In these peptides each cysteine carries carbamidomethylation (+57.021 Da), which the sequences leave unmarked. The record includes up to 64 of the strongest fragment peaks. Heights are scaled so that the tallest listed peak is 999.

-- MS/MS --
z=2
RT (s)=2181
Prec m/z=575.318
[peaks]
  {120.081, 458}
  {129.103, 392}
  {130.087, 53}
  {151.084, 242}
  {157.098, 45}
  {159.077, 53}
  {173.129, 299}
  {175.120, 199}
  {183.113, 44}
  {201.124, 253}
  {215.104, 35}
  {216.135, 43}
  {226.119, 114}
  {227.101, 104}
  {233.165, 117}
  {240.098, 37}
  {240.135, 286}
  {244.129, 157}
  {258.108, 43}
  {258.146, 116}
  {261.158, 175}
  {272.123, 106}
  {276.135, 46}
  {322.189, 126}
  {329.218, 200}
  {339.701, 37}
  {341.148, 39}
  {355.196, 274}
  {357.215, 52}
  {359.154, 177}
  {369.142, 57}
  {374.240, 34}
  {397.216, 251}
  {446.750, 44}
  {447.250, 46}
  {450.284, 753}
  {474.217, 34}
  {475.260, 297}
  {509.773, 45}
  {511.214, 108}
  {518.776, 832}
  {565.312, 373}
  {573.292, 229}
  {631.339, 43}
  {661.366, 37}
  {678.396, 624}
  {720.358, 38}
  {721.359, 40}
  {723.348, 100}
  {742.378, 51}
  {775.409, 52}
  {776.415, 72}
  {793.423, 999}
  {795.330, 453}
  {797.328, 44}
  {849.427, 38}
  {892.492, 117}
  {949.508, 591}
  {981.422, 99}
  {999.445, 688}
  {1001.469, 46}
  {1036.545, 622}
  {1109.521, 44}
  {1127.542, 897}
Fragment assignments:
* 793.423 = y6
* 518.776 = y9(2+)
* 450.284 = y3
* 678.396 = y5
* 1036.545 = y9
* 949.508 = y8
* 120.081 = Imm-F
* 129.103 = int. GV-CO
* 565.312 = y4
* 173.129 = a2
* 475.260 = y8(2+)
* 240.135 = b3-H2O
* 201.124 = b2
* 397.216 = y6(2+)
* 329.218 = a4
* 175.120 = y1
* 244.129 = int. DK
* 322.189 = y2
* 892.492 = y7
* 258.146 = b3
* 272.123 = int. GVD
* 775.409 = y6-H2O
* 357.215 = b4
* 447.250 = y7(2+)+i
* 509.773 = y9-H2O(2+)
* 157.098 = int. GV
* 446.750 = y7(2+)
* 183.113 = b2-H2O
* 661.366 = y5-NH3
* 339.701 = y5(2+)
* 215.104 = int. VD
Best hit: ISGVDLDKFR
How sure: 99%
Share of listed intensity explained: 65%
Bonds covered: 9 of 9
Protein: Secretagogin (SCGN, O76038)
Looks chimeric with: KSEEVFQLQEQINK [z=3] - b2 216.135, y2 261.158, y3 374.240, b5 573.292, y5 631.339, b6 720.358

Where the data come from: The biological source of the sample is Homo sapiens. Fragmentation type: HCD.